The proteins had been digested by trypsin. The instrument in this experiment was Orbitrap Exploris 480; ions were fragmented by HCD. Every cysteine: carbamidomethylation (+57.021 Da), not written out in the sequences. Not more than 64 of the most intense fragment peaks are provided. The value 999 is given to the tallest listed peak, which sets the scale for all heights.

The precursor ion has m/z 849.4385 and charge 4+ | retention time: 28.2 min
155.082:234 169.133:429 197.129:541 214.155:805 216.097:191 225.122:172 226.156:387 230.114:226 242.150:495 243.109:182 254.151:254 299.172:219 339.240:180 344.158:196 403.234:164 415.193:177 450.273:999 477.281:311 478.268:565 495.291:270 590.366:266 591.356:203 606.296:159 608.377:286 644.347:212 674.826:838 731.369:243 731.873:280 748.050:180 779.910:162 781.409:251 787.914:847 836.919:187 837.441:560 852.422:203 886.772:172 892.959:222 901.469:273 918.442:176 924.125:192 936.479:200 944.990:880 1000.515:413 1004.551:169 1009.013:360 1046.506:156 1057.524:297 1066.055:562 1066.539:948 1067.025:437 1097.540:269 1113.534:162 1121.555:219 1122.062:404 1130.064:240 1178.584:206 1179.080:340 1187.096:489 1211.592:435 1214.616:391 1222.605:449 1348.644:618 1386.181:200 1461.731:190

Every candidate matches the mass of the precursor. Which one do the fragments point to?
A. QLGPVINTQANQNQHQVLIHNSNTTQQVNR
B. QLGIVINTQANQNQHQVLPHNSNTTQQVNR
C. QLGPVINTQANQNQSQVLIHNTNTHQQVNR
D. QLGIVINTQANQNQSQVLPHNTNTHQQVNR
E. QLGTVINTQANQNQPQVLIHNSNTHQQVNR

Choose C, QLGPVINTQANQNQSQVLIHNTNTHQQVNR.

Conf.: high, 99%
Fragment assignments: y5 (644.347), y6 (781.409), y9 (1097.540), y10 (1211.592), y10++ (606.296), y11 (1348.644), y11++ (674.826), y12 (1461.731), y12++ (731.369), y13++ (787.914), y14++ (837.441), y15++ (901.469), y16++ (944.990), y17++ (1009.013), y18++ (1066.055), y19++ (1130.064), y20++ (1187.096), y21++ (1222.605), y26+++ (1000.515), b2 (242.150), b3 (299.172), b5 (495.291), b6 (608.377), y15-NH3++ (892.959), y16-NH3++ (936.479), y18-NH3++ (1057.524), y19-NH3++ (1121.555), y20-NH3++ (1178.584), b2-NH3 (225.122), b5-H2O (477.281), b5-NH3 (478.268), b6-H2O (590.366), b6-NH3 (591.356), b10-H2O (1004.551), a2 (214.155), internal GP (155.082), internal PV-CO (169.133), internal PV (197.129), internal NT (216.097), internal TQ (230.114), internal NQ (243.109), internal GPV (254.151), internal NTQ (344.158), internal NTQA (415.193), y12++ isotope (731.873), y19-NH3++ isotope (1122.062), y20-NH3++ isotope (1179.080)